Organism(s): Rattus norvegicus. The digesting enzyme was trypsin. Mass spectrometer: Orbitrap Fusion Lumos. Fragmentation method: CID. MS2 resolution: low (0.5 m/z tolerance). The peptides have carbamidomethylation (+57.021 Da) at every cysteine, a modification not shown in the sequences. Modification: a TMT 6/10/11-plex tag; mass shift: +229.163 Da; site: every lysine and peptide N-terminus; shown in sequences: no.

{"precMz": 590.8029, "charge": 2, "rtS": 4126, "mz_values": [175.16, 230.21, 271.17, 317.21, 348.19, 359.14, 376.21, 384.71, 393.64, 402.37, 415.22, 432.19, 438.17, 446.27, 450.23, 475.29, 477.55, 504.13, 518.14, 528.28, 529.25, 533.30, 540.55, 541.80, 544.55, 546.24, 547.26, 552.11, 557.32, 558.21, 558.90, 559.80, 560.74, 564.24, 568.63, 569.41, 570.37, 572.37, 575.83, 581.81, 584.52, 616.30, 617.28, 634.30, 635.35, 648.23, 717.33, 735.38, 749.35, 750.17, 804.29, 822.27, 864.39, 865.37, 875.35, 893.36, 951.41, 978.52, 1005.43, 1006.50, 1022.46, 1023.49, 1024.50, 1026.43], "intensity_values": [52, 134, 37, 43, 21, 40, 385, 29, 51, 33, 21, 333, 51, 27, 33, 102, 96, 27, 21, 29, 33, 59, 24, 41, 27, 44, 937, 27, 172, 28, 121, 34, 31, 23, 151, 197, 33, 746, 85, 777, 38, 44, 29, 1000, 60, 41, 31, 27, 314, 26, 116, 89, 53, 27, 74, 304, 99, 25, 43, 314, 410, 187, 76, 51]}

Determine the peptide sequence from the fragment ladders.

Precursor at m/z 590.8029 and 2+, hence neutral mass 1179.591 Da.

Start at 19.018 (water plus a proton) and follow the y series from the C-terminus:
y1 175.16: +156.14 = R
y3 359.14: +183.98 = a gap, perhaps A + L/I, or P + S
y4 446.27: +87.13 = S
y5 533.30: +87.03 = S
y6 634.30: +101.00 = T
y7 749.35: +115.05 = D
y8 864.39: +115.04 = D
Delta mass, final y ion to intact peptide (MH+): 316.21 = S with the terminal +229.16

b-ion ladder, read starting at the N-terminus, from a single proton (1.007):
b1 317.21: +316.20 = S with the terminal +229.16
b2 432.19: +114.98 = D
b3 547.26: +115.07 = D
b4 648.23: +100.97 = T
b5 735.38: +87.15 = S
b6 822.27: +86.89 = S
b7 893.36: +71.09 = A
b8 1006.50: +113.14 = L/I
End of the b ladder to MH+ - H2O: 156.09 = R

The matched sequence, SDDTSSALR, has a theoretical mass of 1179.593 Da. These steps cannot tell L from I.

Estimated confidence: firm
Ion assignments: 634.30 (y6) | 547.26 (b3) | 581.81 (parent-H2O²⁺) | 432.19 (b2) | 749.35 (y7) | 1006.50 (b8) | 893.36 (b7) | 804.29 (b6-H2O) | 822.27 (b6) | 875.35 (b7-H2O) | 635.35 (y6 13C) | 533.30 (y5) | 864.39 (y8) | 175.16 (y1) | 616.30 (y6-H2O) | 317.21 (b1) | 648.23 (b4) | 359.14 (y3) | 271.17 (y2-NH3) | 529.25 (b3-H2O) | 717.33 (b5-H2O) | 446.27 (y4) | 735.38 (b5) | 750.17 (y7 13C)